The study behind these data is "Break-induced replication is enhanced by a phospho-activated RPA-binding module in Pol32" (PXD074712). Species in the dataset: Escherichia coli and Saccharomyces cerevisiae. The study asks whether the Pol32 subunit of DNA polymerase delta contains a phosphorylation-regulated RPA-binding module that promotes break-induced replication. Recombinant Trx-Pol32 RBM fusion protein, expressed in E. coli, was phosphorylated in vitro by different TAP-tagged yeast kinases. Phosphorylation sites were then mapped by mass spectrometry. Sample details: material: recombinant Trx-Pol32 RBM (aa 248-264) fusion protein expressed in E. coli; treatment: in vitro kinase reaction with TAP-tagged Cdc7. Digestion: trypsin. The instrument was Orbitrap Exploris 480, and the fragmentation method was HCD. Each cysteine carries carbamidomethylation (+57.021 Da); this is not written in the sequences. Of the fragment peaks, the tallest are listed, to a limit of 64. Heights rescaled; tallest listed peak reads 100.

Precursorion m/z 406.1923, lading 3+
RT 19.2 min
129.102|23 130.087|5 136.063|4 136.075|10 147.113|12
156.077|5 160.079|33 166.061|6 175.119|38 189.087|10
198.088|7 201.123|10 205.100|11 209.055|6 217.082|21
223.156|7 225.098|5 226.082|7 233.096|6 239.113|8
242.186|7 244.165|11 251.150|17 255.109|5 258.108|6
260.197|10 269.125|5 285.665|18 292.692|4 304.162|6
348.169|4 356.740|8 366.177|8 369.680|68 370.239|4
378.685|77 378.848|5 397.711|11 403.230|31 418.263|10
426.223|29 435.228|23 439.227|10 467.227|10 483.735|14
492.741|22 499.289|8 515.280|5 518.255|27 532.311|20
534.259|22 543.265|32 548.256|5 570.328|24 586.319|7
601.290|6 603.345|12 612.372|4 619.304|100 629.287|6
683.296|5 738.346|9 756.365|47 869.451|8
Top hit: MTDLHTDVER (prob. 99%)
Modified residues: none
Error: -0.3 ppm
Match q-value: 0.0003
From protein: Tyrosine recombinase XerC (xerC, Q8X4T6)
Residues: 1-10
Measured neutral mass: 1215.555 Da
Annotation: {"y5": 619.304, "y6++": 378.685, "y6-H2O++": 369.680, "y6": 756.365, "y1": 175.119, "y9++": 543.265, "y3": 403.230, "y7-H2O++": 426.223, "y4": 518.255, "y7++": 435.228, "y9-H2O++": 534.259, "y8++": 492.741, "int. TD": 217.082, "int. LH": 251.150, "y8-H2O++": 483.735, "a2": 205.100, "int. TDLH": 467.227, "int. TD-CO": 189.087, "y6-H2O": 738.346, "y7": 869.451, "int. HT": 239.113, "int. DLH": 366.177, "int. LH-CO": 223.156, "y5-H2O": 601.290, "b2": 233.096, "y2": 304.162}